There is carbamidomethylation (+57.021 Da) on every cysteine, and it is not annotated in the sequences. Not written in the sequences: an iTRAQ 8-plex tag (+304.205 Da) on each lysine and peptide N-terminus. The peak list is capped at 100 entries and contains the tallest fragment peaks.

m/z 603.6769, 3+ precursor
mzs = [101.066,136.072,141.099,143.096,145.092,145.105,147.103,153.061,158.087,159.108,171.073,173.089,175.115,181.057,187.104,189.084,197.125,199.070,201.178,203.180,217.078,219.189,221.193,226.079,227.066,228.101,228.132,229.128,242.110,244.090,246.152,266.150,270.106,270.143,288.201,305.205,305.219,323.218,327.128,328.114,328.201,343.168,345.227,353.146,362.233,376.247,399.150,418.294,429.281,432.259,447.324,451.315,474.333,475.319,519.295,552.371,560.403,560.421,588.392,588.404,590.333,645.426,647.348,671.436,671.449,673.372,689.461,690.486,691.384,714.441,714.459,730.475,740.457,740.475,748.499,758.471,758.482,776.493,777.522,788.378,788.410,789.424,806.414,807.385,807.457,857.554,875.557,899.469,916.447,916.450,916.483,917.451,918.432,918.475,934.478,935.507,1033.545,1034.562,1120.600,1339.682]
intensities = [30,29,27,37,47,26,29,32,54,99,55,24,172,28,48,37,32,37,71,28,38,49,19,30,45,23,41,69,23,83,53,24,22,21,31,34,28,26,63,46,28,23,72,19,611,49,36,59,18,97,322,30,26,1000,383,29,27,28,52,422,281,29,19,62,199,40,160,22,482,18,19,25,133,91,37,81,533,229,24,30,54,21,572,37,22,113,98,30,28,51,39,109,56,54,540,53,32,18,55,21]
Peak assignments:
229.128: y2-NH3
246.152: y2
328.201: y3-NH3
345.227: y3
362.233: b1
432.259: y4
447.324: a2
475.319: b2
519.295: y5
560.403: a3
588.404: b3
590.333: y6
671.436: b4-H2O
673.372: y7-H2O
689.461: b4
691.384: y7
748.499: a5
758.471: b5-H2O
776.493: b5
788.378: y8-H2O
806.414: y8
857.554: b6-H2O
875.557: b6
916.447: y9-H2O
917.451: y9-NH3
934.478: y9
1033.545: y10
Putative peptide: GILTSVQDTASSVAR (99%)
Modified residues: only the fixed ones; Molecular formula: C69[13C]7H133N22[15N]O27; Calculated monoisotopic mass: 1807.9946 Da; Backbone bonds with an ion: 13 of 14; Taxon: Arachis hypogaea; Order not fixed by the main ion series: A14-R15

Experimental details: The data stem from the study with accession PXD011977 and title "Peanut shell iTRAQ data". The biological source of the sample is Arachis hypogaea. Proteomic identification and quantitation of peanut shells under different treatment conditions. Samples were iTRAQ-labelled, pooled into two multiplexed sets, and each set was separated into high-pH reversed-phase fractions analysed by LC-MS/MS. Experimental condition: run type: fraction series; material: shell; extract: high-pH reversed-phase peptide fraction; itraq channels: mixed treatment conditions. Proteolysis: trypsin. The data come from TripleTOF 5600.